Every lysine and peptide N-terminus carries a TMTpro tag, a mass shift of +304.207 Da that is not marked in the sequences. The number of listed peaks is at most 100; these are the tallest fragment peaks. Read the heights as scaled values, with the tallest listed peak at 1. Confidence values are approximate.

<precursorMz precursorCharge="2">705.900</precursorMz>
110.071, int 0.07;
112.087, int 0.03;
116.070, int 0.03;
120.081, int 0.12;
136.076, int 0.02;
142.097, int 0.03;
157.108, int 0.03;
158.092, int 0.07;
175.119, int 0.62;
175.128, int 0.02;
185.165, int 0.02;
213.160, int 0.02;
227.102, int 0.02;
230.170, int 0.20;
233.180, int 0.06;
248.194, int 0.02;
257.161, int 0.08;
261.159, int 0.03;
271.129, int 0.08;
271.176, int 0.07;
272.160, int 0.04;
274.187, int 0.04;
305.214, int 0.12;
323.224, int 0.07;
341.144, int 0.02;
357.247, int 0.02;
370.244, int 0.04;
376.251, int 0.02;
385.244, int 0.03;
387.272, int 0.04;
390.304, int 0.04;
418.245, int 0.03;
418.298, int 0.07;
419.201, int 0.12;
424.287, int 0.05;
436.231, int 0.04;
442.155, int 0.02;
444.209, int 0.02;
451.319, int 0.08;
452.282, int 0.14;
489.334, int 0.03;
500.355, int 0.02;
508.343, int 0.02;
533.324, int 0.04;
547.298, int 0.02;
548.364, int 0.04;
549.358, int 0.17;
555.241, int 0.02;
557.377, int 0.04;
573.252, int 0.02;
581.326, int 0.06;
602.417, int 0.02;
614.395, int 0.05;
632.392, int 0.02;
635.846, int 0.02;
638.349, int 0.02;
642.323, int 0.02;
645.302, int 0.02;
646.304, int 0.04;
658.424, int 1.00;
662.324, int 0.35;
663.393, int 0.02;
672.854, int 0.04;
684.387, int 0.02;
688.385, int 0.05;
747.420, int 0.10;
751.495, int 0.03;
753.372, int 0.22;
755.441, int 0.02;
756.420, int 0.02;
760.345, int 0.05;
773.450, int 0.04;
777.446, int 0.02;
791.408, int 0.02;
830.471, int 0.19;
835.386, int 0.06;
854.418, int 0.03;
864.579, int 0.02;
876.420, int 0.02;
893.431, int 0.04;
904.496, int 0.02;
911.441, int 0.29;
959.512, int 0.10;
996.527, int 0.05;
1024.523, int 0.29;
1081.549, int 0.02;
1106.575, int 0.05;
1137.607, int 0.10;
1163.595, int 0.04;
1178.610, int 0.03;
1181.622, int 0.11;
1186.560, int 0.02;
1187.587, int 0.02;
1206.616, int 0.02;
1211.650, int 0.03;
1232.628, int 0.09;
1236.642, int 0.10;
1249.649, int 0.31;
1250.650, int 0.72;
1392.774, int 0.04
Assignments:
112.09 imm R-NH3
120.08 imm F
157.11 y1-H2O
158.09 y1-NH3
175.12 y1
185.17 int(IV-CO)
213.16 int(IV)
257.16 y2-NH3
272.16 int(TGL)
274.19 y2
305.21 tag ion
370.24 y3-NH3
385.24 int(TGLI)
387.27 y3
424.29 a1
452.28 b1
500.36 y4
557.38 y5
581.33 b2
638.35 b3
658.42 y6
753.37 b4
755.44 y7-H2O
756.42 y7-NH3
773.45 y7
830.47 y8
854.42 b5
893.43 b6-H2O
911.44 b6
959.51 y9
996.53 a7
1024.52 b7
1137.61 b8
Assignment: FEGDTGLIVR
Assignment confidence: 0.99
Modifications: only the fixed ones
Formula: C57[13C]7H104N14[15N]2O19
Theoretical neutral mass: 1409.7839 Da
Share of listed intensity explained: 49%
Backbone bonds with an ion: 9 of 9
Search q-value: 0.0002
Order not shown by the fragments: none

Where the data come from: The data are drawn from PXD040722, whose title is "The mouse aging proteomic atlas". Taxonomy: Mus musculus. Conditions of this sample: strain: C57BL/6J; genotype: wild type; mixed in run: ages 6, 15, 24 and 30 months. For digestion, trypsin was used. Measurements were performed with Orbitrap Fusion Lumos as the instrument.